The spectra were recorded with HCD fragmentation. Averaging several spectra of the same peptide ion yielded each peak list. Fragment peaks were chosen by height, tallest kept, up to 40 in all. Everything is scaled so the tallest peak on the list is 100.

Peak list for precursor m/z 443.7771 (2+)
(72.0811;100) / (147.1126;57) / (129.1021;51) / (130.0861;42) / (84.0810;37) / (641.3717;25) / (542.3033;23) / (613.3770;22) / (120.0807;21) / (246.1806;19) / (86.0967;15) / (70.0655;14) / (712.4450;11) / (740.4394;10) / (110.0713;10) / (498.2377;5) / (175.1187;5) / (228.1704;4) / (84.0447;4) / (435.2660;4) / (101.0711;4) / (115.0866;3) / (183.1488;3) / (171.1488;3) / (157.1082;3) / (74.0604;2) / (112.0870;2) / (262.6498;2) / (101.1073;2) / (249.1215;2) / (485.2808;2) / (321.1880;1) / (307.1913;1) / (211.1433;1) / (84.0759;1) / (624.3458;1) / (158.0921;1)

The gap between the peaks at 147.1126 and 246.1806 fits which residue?
The match is valine (V): gap 99.0680, residue mass 99.0684.

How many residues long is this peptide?
The peptide has 9 residues.

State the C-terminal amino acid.
It is lysine (K).

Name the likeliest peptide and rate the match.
{"RLGASGVVK": 0.99}

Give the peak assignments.
147.11 is y(1), 246.18 is y(2), 485.28 is b(5), 542.30 is b(6), 641.37 is b(7), 321.19 is b(7)²⁺, 740.44 is b(8), 129.10 is y(1)-H2O, 130.09 is y(1)-NH3, 228.17 is y(2)-H2O, 262.65 is b(6)-H2O²⁺, 624.35 is b(7)-NH3, 613.38 is a(7), 712.45 is a(8), 435.27 is precursor-NH3²⁺, 72.08 is immonium V, 84.08 is immonium K-NH3, 86.10 is immonium L/I, 101.11 is immonium K, 112.09 is immonium R-NH3

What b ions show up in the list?
b5, b6, b7 and b8.

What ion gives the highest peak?
Identity of m/z 72.0811: immonium V - the immonium ion of valine.

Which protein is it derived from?
PTS system N-acetylglucosamine-specific EIICBA component (nagE, P09323), residues 433 to 441.